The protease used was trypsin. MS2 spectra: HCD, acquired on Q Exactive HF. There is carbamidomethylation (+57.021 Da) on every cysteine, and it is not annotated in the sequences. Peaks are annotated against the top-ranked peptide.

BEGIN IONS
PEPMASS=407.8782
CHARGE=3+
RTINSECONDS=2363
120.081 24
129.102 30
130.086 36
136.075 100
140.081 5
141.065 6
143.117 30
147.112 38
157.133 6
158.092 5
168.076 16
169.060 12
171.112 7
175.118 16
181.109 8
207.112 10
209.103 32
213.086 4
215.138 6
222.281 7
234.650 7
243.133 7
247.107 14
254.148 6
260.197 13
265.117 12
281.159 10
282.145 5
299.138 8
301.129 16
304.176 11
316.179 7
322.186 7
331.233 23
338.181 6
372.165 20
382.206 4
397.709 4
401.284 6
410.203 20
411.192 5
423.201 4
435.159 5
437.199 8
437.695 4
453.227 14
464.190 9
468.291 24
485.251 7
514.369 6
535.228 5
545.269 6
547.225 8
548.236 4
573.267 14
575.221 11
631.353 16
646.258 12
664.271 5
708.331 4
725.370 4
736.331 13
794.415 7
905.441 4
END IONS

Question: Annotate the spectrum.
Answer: 147.11 [y1] | 260.20 [y2] | 331.23 [y3] | 468.29 [y4] | 234.65 [y4^2] | 631.35 [y5] | 316.18 [y5^2] | 794.42 [y6] | 397.71 [y6^2] | 129.10 [y1-H2O] | 130.09 [y1-NH3] | 905.44 [y7-H2O] | 453.23 [y7-H2O^2] | 168.08 [b2-H2O] | 169.06 [b2-NH3] | 281.16 [b3-H2O] | 282.15 [b3-NH3] | 410.20 [b4-H2O] | 411.19 [b4-NH3] | 573.27 [b5-H2O] | 736.33 [b6-H2O] | 437.20 [b7-H2O^2] | 437.70 [b7-NH3^2] | 158.09 [a2] | 143.12 [int(GL-CO)] | 171.11 [int(GL)] | 181.11 [int(HA-CO)] | 209.10 [int(HA)] | 215.14 [int(LE-CO)] | 243.13 [int(LE)] | 301.13 [int(YH)] | 322.19 [int(HAL)] | 372.17 [int(YHA)] | 464.19 [int(YYH)] | 485.25 [int(YHAL)] | 535.23 [int(YYHA)] | 136.08 [imm Y]

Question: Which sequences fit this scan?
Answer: QGLEYYHALK
Confidence: 99%

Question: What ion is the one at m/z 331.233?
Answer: It is y3 at m/z 331.233: the last 3 residues (ALK), charge 1+.

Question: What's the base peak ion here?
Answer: It is imm Y at m/z 136.075: the immonium ion of tyrosine.

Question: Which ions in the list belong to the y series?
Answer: y1, y2, y3, y4, y5 and y6.